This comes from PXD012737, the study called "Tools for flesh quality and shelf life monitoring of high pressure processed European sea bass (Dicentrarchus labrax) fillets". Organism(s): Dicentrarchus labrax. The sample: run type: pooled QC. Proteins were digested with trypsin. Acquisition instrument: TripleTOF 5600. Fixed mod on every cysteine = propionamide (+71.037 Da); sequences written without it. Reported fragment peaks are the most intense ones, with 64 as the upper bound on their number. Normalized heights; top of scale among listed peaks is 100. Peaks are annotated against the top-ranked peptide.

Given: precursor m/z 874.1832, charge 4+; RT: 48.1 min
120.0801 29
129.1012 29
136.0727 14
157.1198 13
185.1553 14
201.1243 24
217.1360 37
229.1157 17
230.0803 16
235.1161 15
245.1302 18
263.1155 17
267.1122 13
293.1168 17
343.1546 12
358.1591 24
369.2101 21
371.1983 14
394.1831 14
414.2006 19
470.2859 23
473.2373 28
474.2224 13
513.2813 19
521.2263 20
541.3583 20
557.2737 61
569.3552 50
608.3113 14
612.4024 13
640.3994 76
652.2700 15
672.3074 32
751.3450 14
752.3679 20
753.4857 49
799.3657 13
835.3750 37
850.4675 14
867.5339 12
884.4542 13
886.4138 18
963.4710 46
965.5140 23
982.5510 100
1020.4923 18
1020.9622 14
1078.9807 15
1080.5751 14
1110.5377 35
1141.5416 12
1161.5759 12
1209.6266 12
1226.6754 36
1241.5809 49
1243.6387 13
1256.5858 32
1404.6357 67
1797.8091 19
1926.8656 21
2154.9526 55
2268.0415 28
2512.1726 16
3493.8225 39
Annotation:
| m/z | ion |
|---|---|
| 557.2737 | y_5 |
| 672.3074 | y_6 |
| 835.3750 | y_7 |
| 963.4710 | y_8 |
| 1110.5377 | y_9 |
| 1241.5809 | y_10 |
| 1404.6357 | y_11 |
| 752.3679 | y_12²⁺ |
| 1797.8091 | y_14 |
| 1926.8656 | y_15 |
| 2154.9526 | y_17 |
| 2268.0415 | y_18 |
| 2512.1726 | y_20 |
| 1256.5858 | y_20²⁺ |
| 569.3552 | b_5 |
| 640.3994 | b_6 |
| 753.4857 | b_7 |
| 867.5339 | b_8 |
| 982.5510 | b_9 |
| 1226.6754 | b_11 |
| 473.2373 | y_8-H2O²⁺ |
| 965.5140 | b_9-NH3 |
| 245.1302 | PF internal |
| 358.1591 | DLE internal |
| 414.2006 | AIND internal |
| 521.2263 | DLEY internal |
| 120.0801 | immonium F |
Candidate: KVEIVAINDPFIDLEYMVYMFKYDSTHGR
Posterior probability: 0.99
PTMs: none
Molecular formula: C161H241N37O46S2
Cleavages seen: 17 of 28
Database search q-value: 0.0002
Observed mass: 3492.704 Da